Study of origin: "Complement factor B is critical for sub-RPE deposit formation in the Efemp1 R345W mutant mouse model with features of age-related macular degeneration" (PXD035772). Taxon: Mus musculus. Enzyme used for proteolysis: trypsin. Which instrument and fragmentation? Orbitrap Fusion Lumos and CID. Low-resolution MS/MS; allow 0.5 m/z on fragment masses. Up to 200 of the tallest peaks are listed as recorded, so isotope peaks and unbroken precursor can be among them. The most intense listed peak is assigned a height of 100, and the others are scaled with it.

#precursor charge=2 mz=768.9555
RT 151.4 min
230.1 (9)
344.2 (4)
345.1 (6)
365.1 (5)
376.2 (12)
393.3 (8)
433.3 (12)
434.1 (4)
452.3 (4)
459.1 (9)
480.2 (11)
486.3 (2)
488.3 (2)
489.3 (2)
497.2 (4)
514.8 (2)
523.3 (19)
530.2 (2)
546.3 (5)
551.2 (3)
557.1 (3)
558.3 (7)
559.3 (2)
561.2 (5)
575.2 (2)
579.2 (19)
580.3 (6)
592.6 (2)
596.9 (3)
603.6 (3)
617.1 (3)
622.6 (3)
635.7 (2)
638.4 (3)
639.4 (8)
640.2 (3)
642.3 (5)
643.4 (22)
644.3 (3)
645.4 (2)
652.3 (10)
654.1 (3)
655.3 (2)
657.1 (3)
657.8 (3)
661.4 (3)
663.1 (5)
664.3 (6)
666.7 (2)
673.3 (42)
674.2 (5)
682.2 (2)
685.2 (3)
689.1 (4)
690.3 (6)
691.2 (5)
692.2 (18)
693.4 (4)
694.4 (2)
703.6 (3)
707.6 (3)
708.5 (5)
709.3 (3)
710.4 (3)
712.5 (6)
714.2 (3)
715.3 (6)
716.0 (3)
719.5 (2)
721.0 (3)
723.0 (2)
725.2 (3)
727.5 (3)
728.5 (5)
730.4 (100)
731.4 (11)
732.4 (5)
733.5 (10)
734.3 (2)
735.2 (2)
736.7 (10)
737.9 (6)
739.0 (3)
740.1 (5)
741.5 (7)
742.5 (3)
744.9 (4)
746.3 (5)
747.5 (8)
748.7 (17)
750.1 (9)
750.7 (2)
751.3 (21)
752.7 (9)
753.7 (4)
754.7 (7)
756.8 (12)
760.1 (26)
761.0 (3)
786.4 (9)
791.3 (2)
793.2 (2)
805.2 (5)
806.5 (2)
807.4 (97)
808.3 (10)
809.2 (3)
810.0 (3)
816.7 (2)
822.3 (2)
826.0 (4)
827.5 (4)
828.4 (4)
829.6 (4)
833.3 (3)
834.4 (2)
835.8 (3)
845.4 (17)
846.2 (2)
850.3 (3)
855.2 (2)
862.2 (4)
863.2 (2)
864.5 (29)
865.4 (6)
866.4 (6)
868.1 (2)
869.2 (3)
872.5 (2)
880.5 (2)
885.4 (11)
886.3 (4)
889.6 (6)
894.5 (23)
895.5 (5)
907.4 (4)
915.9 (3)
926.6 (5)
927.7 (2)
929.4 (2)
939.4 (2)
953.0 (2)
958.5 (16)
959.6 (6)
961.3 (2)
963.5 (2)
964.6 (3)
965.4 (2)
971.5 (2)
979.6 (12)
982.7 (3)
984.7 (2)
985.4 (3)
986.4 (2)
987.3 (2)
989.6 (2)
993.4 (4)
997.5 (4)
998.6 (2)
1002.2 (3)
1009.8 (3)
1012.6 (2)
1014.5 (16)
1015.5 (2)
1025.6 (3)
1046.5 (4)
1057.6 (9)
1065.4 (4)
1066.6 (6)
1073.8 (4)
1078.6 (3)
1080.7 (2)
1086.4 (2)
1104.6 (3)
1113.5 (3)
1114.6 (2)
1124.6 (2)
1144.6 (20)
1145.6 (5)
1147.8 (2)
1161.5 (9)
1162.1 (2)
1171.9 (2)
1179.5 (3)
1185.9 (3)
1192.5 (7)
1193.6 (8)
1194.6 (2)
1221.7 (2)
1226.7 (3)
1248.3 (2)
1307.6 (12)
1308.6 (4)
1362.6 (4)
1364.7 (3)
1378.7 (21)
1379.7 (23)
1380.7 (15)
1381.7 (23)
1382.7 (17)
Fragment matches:
376.2 y1 +K[+229.1629]
433.3 y2 +G
546.3 y3 +L
643.4 y4 +P
730.4 y5 +S
845.4 y6 +D
958.5 y7 +L
1057.6 y8 +V
1144.6 y9 +S
393.3 b1 +[+229.1629]-Y
480.2 b2 +S
579.2 b3 +V
692.2 b4 +L
807.4 b5 +D
894.5 b6 +S
1104.6 b8 +PL
1161.5 b9 +G
827.5 y6-H2O
561.2 b3-H2O
963.5 a7
760.1 prec-H2O 2+
434.1 y2 iso1
580.3 b3 iso1
644.3 y4 iso1
693.4 b4 iso1
731.4 y5 iso1
808.3 b5 iso1
895.5 b6 iso1
959.6 y7 iso1
1145.6 y9 iso1
Possible peptides:
1. [+229.1629]-YSVLDSPLGK[+229.1629]	almost certain, 99%
Modified residues: a TMT 6/10/11-plex tag on the N-terminus and a TMT 6/10/11-plex tag on K10
Molecular formula: C65[13C]8H119N13[15N]2O20
Precursor error: -0.0 ppm
Share of listed intensity explained: 36%
Bonds covered: 9 of 9
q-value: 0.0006
Source protein: Methylated-DNA--protein-cysteine methyltransferase (Mgmt, P26187)
Location: 9-18